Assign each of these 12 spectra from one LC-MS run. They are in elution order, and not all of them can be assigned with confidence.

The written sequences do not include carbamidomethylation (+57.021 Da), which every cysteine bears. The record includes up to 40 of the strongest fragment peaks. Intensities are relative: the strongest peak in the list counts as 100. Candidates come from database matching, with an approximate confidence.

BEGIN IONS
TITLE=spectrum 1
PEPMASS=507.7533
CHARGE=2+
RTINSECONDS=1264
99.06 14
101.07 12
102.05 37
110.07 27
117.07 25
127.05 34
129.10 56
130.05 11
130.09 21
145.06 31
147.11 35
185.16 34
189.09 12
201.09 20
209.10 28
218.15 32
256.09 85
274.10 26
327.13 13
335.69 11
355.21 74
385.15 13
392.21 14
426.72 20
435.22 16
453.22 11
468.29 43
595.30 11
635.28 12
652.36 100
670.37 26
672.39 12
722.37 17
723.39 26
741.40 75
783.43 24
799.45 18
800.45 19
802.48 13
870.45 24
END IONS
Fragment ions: 147.11 is y1 +K, 218.15 is y2 +A, 355.21 is y3 +H, 468.29 is y4 +L, 670.37 is y5 +W(+15.99), 335.69 is y5++, 741.40 is y6 +A, 870.45 is y7 +E, 145.06 is b2 +GS, 274.10 is b3 +E, 129.10 is y1-H2O, 130.09 is y1-NH3, 426.72 is y7-H2O++, 127.05 is b2-H2O, 256.09 is b3-H2O, 327.13 is b4-H2O, 117.07 is a2, 201.09 is internal EA, 209.10 is internal HA, 453.22 is internal W(+15.99)LH, 102.05 is imm E, 110.07 is imm H
Likeliest peptide: GSEAW(+15.99)LHAK (90%)
Mods: oxidation on W5
Share of listed intensity explained: 67%
Residues the ladder does not order: G1-S2

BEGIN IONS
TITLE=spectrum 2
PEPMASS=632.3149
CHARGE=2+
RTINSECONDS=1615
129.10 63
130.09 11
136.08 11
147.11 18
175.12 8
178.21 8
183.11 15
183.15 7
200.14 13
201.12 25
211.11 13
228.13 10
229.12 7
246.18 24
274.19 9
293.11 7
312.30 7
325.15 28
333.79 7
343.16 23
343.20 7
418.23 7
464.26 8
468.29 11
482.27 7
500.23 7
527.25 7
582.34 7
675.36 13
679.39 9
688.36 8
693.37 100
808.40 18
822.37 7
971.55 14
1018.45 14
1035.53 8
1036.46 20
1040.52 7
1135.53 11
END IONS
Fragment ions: 147.11 is y1 +K, 246.18 is y2 +V, 418.23 is y4 +GD, 822.37 is y7 +EGW(+31.99), 1036.46 is y9 +DV, 1135.53 is y10 +V, 343.20 is b3 +KVD, 1018.45 is b9, 129.10 is y1-H2O, 130.09 is y1-NH3
Likeliest peptide: KVDVEGW(+31.99)GDVK (85%); or something else (15%)
Mods: dioxidation on W7
Share of listed intensity explained: 30%
Residues the ladder does not order: E5-W7, G8-D9

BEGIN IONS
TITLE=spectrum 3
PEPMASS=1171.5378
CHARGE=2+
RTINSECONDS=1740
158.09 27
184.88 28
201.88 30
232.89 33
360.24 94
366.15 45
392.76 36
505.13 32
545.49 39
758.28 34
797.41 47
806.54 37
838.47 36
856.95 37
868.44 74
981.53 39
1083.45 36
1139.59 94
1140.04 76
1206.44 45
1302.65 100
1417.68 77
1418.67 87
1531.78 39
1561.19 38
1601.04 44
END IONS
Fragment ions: 360.24 is y3 +GKR, 797.41 is y7, 868.44 is y8 +A, 981.53 is y9 +I, 1139.59 is y11 +GT, 1302.65 is y12 +Y, 1417.68 is y13 +D, 366.15 is b3 +M(+15.99)AF, 1418.67 is y13 iso1
Likeliest peptide: M(+15.99)AFESETIDYGTIAHNADGKR (90%)
Mods: oxidation on M1
Share of listed intensity explained: 50%
Residues the ladder does not order: M1-F3, E4-I8, G11-T12, H15-D18, G19-R21

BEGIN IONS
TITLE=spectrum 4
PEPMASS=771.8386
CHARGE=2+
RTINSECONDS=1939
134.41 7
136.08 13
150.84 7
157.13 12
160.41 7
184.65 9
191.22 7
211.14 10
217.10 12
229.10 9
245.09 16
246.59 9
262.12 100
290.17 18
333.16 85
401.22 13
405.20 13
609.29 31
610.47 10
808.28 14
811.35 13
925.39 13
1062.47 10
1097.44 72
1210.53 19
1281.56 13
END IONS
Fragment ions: 290.17 is y2 +E(+14.02)K, 405.20 is y3 +D, 609.29 is y5 +GF, 811.35 is y7 +SD, 925.39 is y8 +N, 1097.44 is y10 +GD, 1210.53 is y11 +I, 1281.56 is y12 +A, 262.12 is b2 +FN, 333.16 is b3 +A, 245.09 is b2-NH3
Likeliest peptide: FNAIGDNSDGFDE(+14.02)K (90%)
Mods: methylation on E13
Share of listed intensity explained: 73%
Residues the ladder does not order: F1-N2, G5-D6, S8-D9, G10-F11, E13-K14

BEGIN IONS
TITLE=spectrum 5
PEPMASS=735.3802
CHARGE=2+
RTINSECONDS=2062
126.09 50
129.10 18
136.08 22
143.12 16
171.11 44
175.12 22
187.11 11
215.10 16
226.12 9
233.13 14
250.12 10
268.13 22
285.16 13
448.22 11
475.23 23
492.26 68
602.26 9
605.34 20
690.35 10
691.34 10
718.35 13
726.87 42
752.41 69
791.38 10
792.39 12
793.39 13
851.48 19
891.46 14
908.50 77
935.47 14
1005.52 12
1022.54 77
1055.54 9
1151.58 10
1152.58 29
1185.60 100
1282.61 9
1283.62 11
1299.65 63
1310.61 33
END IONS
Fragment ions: 175.12 is y1 +R, 492.26 is y4 +PGY, 605.34 is y5 +L, 752.41 is y6 +F, 851.48 is y7 +V, 908.50 is y8 +G, 1022.54 is y9 +N, 1185.60 is y10 +Y, 1299.65 is y11 +N, 171.11 is b1 +(+42.01)-K, 285.16 is b2 +N, 448.22 is b3 +Y, 718.35 is b6 +NGV, 475.23 is y4-NH3, 1005.52 is y9-NH3, 1282.61 is y11-NH3, 268.13 is b2-NH3, 602.26 is b5-NH3, 143.12 is a1, 726.87 is parent-NH3++, 136.08 is imm Y, 1283.62 is y11-NH3 iso1
Likeliest peptide: (+42.01)-KNYNGVFLPGYR (90%)
Mods: acetylation on the N-terminus
Share of listed intensity explained: 72%
Residues the ladder does not order: P9-Y11

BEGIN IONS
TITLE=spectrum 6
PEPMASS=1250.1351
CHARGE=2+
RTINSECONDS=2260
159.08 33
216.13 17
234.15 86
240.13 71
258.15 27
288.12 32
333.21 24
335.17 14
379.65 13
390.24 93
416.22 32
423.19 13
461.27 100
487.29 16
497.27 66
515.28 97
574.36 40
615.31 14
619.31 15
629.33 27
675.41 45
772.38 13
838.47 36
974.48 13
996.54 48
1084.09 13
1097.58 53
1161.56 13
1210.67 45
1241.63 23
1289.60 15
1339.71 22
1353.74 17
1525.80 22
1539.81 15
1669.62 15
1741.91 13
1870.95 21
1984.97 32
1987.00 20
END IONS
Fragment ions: 234.15 is y2 +SK, 333.21 is y3 +V, 390.24 is y4 +G, 461.27 is y5 +A, 574.36 is y6 +I, 675.41 is y7 +T, 838.47 is y8 +Y, 996.54 is y10 +GT, 1097.58 is y11 +T, 1210.67 is y12 +L, 1339.71 is y13 +E, 1525.80 is y14 +W, 1870.95 is y17 +E(+14.02)TT, 1984.97 is y18 +N, 159.08 is b2 +SA, 288.12 is b3 +E, 416.22 is b4 +K, 515.28 is b5 +V, 629.33 is b6 +N, 772.38 is b7 +E(+14.02), 974.48 is b9 +TT, 1289.60 is b11 +WE, 216.13 is y2-H2O, 497.27 is b5-H2O, 487.29 is a5, 1241.63 is parent-NH3++, 240.13 is internal EK-H2O, 258.15 is internal EK, 423.19 is internal TGTY
Likeliest peptide: SAEKVNE(+14.02)TTWELTGTYTIAGVSK (85%); or something else (15%)
Mods: methylation on E7
Share of listed intensity explained: 88%
Residues the ladder does not order: S1-A2, G14-T15, S22-K23

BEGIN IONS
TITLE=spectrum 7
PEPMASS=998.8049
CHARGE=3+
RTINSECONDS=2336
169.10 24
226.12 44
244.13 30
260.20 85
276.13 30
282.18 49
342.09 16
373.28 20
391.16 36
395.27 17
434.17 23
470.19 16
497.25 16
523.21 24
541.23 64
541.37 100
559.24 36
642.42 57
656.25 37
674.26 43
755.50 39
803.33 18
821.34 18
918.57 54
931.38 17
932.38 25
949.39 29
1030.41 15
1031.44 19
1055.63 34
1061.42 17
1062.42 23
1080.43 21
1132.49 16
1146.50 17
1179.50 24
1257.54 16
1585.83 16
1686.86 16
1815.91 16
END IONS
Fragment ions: no ion series assigned
Likeliest peptide: unidentified

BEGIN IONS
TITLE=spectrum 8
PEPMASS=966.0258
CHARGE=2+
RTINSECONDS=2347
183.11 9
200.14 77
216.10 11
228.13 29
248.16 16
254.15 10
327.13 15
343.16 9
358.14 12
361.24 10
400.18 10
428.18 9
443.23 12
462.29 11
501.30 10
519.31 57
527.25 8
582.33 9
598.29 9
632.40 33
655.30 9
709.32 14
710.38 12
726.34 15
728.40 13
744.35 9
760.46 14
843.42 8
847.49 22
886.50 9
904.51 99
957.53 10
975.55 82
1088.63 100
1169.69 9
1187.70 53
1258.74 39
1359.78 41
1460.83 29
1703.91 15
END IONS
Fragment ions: 248.16 is y2 +TK, 361.24 is y3 +L, 462.29 is y4 +T, 519.31 is y5 +G, 632.40 is y6 +I, 760.46 is y7 +Q, 847.49 is y8 +S, 904.51 is y9 +G, 975.55 is y10 +A, 1088.63 is y11 +L, 1187.70 is y12 +V, 1258.74 is y13 +A, 1359.78 is y14 +T, 1460.83 is y15 +T, 1703.91 is y18 +DGA, 228.13 is b2 +NI, 343.16 is b3 +D, 400.18 is b4 +G, 744.35 is b8, 843.42 is b9 +V, 501.30 is y5-H2O, 886.50 is y9-H2O, 957.53 is y10-H2O, 1169.69 is y12-H2O, 655.30 is b7-H2O, 726.34 is b8-H2O, 200.14 is a2, 216.10 is internal SQ
Likeliest peptide: NIDGATTAVLAGSQIGTLTK (99%)
Mods: none
Share of listed intensity explained: 86%
Residues the ladder does not order: N1-I2, T19-K20

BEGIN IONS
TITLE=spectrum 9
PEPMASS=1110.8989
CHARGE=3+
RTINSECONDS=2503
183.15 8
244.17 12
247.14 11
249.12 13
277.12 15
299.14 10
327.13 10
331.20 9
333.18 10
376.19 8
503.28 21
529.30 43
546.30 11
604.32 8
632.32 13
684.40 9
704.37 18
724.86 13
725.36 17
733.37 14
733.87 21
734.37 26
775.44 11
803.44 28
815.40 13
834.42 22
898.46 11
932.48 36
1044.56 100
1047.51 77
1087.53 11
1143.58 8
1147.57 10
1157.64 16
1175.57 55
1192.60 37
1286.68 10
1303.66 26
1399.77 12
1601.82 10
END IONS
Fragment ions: 333.18 is y3 +ADK, 503.28 is y5 +GL, 632.32 is y6 +E, 733.37 is y7 +T, 834.42 is y8 +T, 1044.56 is y10 +PL, 1157.64 is y11 +I, 1286.68 is y12 +E, 1399.77 is y13 +L, 1601.82 is y15 +SD, 546.30 is b4, 704.37 is b6 +SA, 803.44 is b7 +V, 932.48 is b8 +E, 1047.51 is b9 +D, 1175.57 is b10 +Q, 1303.66 is b11 +K, 733.87 is b12++ +Y, 815.40 is b13++ +Y, 1143.58 is b19++, 724.86 is b12-H2O++, 775.44 is a7, 1147.57 is a10, 249.12 is internal FE-CO, 277.12 is internal FE, 299.14 is internal YY-CO, 327.13 is internal YY, 725.36 is b12-H2O++ iso1, 734.37 is b12++ iso1
Likeliest peptide: LRFESAVEDQKYYVSDLEIPLTTEGLADK via the M+1 peak (99%)
Mods: none
Share of listed intensity explained: 80%
Residues the ladder does not order: L1-E4, S5-A6, S15-D16, P20-L21, G25-L26, A27-K29

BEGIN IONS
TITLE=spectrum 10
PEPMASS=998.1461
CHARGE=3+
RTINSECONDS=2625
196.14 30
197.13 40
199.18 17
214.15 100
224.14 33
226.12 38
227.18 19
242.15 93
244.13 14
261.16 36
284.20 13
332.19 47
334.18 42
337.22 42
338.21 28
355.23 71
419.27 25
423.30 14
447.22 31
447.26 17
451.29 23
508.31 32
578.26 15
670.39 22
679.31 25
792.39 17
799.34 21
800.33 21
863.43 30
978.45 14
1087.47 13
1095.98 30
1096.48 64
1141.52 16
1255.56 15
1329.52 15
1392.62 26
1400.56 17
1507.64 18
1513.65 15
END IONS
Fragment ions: 261.16 is y2 +NK, 332.19 is y3 +A, 447.22 is y4 +D, 578.26 is y5 +M, 679.31 is y6 +T, 792.39 is y7 +L, 863.43 is y8 +A, 978.45 is y9 +D, 1141.52 is y10 +Y, 1255.56 is y11 +N, 1392.62 is y12 +H, 1507.64 is y13 +D, 1096.48 is y20++, 242.15 is b2 +QI, 355.23 is b3 +L, 244.13 is y2-NH3, 1087.47 is y20-H2O++, 224.14 is b2-H2O, 337.22 is b3-H2O, 338.21 is b3-NH3, 451.29 is b4-NH3, 508.31 is b5-NH3, 670.39 is b6-H2O, 214.15 is a2, 199.18 is internal IL-CO, 226.12 is internal PGA, 227.18 is internal IL, 284.20 is internal LIG, 334.18 is internal IGY, 447.26 is internal LIGY
Likeliest peptide: QILIGYIPGATN(+0.98)GWDHNYDALTMDANK (75%); or QILIGYIPGATNGWDHNYDALTMDANK via the M+1 peak (10%)
The 1 Da shift has two readings: isotope or deamidation.

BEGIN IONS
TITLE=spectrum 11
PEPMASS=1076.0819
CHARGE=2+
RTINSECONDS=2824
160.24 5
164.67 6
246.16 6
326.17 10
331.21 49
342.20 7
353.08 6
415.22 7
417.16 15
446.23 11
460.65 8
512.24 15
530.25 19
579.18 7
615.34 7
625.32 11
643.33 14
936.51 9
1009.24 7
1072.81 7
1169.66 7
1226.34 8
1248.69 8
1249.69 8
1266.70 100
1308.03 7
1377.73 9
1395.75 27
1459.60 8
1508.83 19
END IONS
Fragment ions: 331.21 is y3 +GVR, 446.23 is y4 +N(+0.98), 1169.66 is y11, 1266.70 is y12 +P, 1395.75 is y13 +E, 1508.83 is y14 +I, 415.22 is b4, 530.25 is b5 +D, 643.33 is b6 +L, 1248.69 is y12-H2O, 1377.73 is y13-H2O, 326.17 is b3-H2O, 512.24 is b5-H2O, 625.32 is b6-H2O, 615.34 is a6, 342.20 is internal DLI, 417.16 is internal TEAD, 1249.69 is y12-H2O iso1
Likeliest peptide: ITEADLIEPPIGIITEN(+0.98)GVR (90%)
Mods: deamidation on N17
Share of listed intensity explained: 80%
Residues the ladder does not order: I1-A4, P10-E16, G18-R20

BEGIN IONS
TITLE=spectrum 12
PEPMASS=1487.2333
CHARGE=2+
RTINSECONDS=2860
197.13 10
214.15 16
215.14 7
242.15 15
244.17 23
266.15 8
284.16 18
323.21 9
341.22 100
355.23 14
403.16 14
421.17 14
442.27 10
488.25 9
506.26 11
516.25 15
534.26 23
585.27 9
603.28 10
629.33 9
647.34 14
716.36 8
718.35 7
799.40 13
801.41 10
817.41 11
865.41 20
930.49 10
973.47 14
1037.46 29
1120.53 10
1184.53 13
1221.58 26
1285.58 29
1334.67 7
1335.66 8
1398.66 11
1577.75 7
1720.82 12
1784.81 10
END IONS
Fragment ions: 244.17 is y2 +PK, 341.22 is y3 +P, 442.27 is y4 +T, 718.35 is y6 +EM(+15.99), 865.41 is y7 +F, 1037.46 is y9 +GD, 1184.53 is y10 +F, 1285.58 is y11 +T, 1398.66 is y12 +I, 1784.81 is y16, 215.14 is b2 +IT, 323.21 is y3-H2O, 801.41 is y7-CH4SO, 973.47 is y9-CH4SO, 1120.53 is y10-CH4SO, 1221.58 is y11-CH4SO, 1334.67 is y12-CH4SO, 1720.82 is y16-CH4SO, 197.13 is b2-H2O, 284.16 is b3-H2O, 817.41 is b8-H2O, 930.49 is b9-H2O, 214.15 is internal LQ-CO, 242.15 is internal LQ, 355.23 is internal ILQ, 421.17 is internal N(+0.98)GTF, 1335.66 is y12-CH4SO iso1
Likeliest peptide: ITSIN(+0.98)GTFILQGSNQITFGDFEM(+15.99)TPPK (80%); or something else (20%)

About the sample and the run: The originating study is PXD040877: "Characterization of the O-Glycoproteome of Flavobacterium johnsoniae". The sample comes from Flavobacterium johnsoniae UW101. Digestion of the proteins employed trypsin. Note that the instrument was Orbitrap Fusion Lumos.